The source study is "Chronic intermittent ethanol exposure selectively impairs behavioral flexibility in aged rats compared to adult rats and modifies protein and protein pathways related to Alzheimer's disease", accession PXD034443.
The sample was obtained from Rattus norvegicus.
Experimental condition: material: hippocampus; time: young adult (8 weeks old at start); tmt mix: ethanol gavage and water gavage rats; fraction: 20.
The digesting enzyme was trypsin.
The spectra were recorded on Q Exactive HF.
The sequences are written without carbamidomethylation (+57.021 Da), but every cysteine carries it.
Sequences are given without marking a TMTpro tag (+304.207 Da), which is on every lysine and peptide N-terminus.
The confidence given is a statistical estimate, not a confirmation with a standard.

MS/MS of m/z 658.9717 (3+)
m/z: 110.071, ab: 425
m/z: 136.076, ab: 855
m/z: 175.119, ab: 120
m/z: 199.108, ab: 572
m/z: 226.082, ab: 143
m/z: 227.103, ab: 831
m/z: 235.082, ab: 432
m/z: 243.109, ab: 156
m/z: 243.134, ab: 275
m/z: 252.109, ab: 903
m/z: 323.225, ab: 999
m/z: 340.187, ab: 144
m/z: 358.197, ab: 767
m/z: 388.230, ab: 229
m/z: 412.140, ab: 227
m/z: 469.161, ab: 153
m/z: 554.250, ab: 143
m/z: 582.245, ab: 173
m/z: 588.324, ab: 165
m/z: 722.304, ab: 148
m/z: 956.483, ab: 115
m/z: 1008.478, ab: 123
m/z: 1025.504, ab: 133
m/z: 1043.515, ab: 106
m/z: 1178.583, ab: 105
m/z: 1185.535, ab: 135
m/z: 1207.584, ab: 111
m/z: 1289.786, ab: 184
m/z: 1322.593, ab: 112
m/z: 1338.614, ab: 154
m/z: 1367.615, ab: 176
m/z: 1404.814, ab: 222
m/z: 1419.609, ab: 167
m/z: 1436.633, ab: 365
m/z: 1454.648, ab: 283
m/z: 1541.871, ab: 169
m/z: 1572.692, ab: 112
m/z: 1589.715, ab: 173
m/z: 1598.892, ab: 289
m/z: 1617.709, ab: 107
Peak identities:
110.071 → imm H
136.076 → imm Y
243.134 → y2-H2O
340.187 → y3-H2O
358.197 → y3
1207.584 → b8
1367.615 → b9
1436.633 → b10-H2O
1454.648 → b10
1589.715 → a11
1617.709 → b11
Suggested sequence: NHCGIASYCSYPEI
Probability correct: 0.90
Modifications: only the fixed ones; Monoisotopic mass: 1973.8936 Da; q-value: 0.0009; Neutral mass: 1973.893 Da; Residues the ladder does not order: N1-Y8, P12-I14